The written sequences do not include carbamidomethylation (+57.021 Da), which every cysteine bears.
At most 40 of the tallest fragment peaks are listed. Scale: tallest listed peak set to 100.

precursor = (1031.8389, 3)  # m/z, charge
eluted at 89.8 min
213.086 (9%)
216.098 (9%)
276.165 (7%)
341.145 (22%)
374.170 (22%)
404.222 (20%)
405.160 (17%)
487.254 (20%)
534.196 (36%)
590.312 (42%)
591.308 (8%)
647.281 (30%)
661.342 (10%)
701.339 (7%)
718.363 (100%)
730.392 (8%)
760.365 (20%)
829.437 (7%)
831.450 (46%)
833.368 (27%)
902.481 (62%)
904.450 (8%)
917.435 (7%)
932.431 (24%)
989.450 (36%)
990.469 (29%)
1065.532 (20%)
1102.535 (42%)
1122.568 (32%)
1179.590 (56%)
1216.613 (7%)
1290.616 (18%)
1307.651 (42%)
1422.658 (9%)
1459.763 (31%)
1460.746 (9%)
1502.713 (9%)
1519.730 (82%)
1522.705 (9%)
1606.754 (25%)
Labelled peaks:
276.165,y2
404.222,y3
590.312,y4
661.342,y5
718.363,y6
831.450,y7
902.481,y8
1065.532,y9
1122.568,y10
1179.590,y11
1307.651,y12
1422.658,y13
1519.730,y14
760.365,y14++
1606.754,y15
405.160,b3
534.196,b4
647.281,b5
833.368,b6
932.431,b7
989.450,b8
1102.535,b9
701.339,y6-NH3
1290.616,y12-NH3
1502.713,y14-NH3
213.086,int PD
216.098,int NT
341.145,int PDQ
374.170,int PFE
487.254,int PFEI
Best match: CPFEIWVGILGNTSPDQGGYALGAWQTR (confidence 0.99)
Formula: C140H205N37O41S | Theoretical neutral mass: 3092.4814 Da | Backbone bonds with an ion: 21 of 27 | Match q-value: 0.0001 | Protein: Thaumatin-like protein (DPMN_098697, A0A9D4LCL7) | Protein's organism: Dreissena polymorpha | Precursor neutral mass: 3092.495 Da | Residues the ladder does not order: C1-F3, L10-T13, T27-R28

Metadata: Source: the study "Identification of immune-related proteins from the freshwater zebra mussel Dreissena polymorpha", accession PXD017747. The sample was sourced from Dreissena polymorpha. Protease for the digest: trypsin. The instrument in this experiment was Q Exactive HF.